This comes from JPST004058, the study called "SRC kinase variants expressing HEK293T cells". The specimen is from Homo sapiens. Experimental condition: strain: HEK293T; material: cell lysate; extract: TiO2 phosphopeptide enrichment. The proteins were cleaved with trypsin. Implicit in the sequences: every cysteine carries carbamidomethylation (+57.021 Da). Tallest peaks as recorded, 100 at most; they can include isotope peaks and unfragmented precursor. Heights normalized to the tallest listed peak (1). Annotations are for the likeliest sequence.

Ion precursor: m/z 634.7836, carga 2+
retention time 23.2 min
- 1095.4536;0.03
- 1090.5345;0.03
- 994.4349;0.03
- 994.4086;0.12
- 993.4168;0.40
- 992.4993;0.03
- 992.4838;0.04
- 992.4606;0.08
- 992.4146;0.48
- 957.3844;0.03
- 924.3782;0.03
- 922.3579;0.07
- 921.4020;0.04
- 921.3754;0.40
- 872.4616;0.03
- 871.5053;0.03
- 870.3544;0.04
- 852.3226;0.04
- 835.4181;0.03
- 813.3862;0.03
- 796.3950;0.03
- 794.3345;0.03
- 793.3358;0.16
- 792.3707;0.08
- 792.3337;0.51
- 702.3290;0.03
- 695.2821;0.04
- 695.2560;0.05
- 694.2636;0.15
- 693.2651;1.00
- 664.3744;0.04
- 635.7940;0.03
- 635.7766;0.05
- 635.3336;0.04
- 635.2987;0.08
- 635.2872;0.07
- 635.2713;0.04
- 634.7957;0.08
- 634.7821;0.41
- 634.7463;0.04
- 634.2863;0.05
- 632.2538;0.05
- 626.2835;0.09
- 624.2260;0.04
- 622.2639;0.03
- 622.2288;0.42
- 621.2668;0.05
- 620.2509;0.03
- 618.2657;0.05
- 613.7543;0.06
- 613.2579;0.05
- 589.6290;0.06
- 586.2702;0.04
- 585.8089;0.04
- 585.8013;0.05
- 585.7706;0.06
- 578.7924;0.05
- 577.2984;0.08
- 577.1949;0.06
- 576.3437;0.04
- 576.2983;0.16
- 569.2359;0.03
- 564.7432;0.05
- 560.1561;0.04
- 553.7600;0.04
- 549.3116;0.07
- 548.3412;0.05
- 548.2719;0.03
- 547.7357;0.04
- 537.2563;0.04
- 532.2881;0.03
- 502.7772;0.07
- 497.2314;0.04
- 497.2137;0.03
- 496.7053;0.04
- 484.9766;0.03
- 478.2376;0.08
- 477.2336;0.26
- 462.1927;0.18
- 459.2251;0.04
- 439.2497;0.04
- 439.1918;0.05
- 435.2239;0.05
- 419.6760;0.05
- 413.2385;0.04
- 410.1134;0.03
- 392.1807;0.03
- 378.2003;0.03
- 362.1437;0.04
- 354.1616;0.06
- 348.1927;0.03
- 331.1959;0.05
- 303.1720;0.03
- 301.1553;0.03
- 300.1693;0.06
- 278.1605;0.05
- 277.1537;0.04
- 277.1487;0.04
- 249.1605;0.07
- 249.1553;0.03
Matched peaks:
249.1605,a2
277.1537,b2
348.1927,b3
413.2385,internal LAEV
459.2251,b4-18
462.1927,y4
477.2336,b4
478.2376,b4 isotope
496.7053,y9^2+
576.2983,b5
577.2984,b5 isotope
622.2288,y5
634.7821,precursor^2+
635.2872,precursor^2+ isotope
693.2651,y6
694.2636,y6 isotope
792.3337,y7
793.3358,y7 isotope
794.3345,y7 2nd isotope
921.3754,y8
992.4146,y9
Assignment: YLAEVACGDDR (0.99)
Modified residues: only the fixed ones | Molecular formula: C52H81N15O20S | Calculated monoisotopic mass: 1267.5503 Da | Precursor error: +1.8 ppm | Intensity explained: 54% | Bonds covered: 6 of 10 | Protein: 14-3-3 protein theta (YWHAQ, P27348) | Measured neutral mass: 1267.553 Da